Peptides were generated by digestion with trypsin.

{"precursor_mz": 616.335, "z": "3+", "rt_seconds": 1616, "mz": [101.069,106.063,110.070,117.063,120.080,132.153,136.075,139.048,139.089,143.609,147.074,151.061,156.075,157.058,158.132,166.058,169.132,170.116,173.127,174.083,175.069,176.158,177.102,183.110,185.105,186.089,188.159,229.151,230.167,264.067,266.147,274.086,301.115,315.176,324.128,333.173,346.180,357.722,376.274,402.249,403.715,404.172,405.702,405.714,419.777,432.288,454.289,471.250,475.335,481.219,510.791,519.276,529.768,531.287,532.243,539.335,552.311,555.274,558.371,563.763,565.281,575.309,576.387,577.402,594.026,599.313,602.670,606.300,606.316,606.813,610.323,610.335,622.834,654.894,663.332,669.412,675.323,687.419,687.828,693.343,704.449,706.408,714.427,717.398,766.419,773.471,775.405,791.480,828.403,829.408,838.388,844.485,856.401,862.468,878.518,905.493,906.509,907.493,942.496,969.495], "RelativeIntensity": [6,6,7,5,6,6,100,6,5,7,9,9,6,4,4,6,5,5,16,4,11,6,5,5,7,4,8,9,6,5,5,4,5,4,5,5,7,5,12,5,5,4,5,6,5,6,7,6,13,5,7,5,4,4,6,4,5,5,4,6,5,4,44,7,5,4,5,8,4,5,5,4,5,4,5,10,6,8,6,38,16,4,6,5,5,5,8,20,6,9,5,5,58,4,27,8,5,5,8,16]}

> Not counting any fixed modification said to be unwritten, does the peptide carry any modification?
Yes, namely a TMT 6/10/11-plex tag on the N-terminus, oxidation on M3 and a TMT 6/10/11-plex tag on K13.

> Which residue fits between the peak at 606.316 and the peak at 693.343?
The interval measures 87.027 and matches serine (S), residue mass 87.032.

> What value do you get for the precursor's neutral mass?
The calculation (m/z − 1.00728) × 3 returns 1845.983 Da.

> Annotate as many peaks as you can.
136.075 -> Imm-Y, 856.401 -> b6, 576.387 -> y3, 693.343 -> b5, 878.518 -> y6, 791.480 -> y5, 969.495 -> b7, 704.449 -> y4, 475.335 -> y2, 376.274 -> y1, 175.069 -> int SS, 147.074 -> int SS-CO, 905.493 -> b7-CH4SO, 687.419 -> y4-NH3, 675.323 -> b5-H2O, 838.388 -> b6-H2O, 402.249 -> b2, 773.471 -> y5-H2O, 531.287 -> b3-H2O, 610.335 -> parent-H2O+++, 558.371 -> y3-H2O, 606.316 -> b4

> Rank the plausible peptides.
(tmt)-ATM(ox)GSYISSQTVK(tmt)
Match probability: 99%
Lower-ranked matches: nothing close

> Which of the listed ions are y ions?
y1, y2, y3, y4, y5 and y6.

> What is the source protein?
Proteasome subunit beta (HaLaN_03395, A0A699YNR4, Haematococcus lacustris), residues 81 to 93 (not unique: other genes encoding it, 1).

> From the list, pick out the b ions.
b2, b4, b5, b6 and b7.

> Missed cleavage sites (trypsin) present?
Missed sites: 0.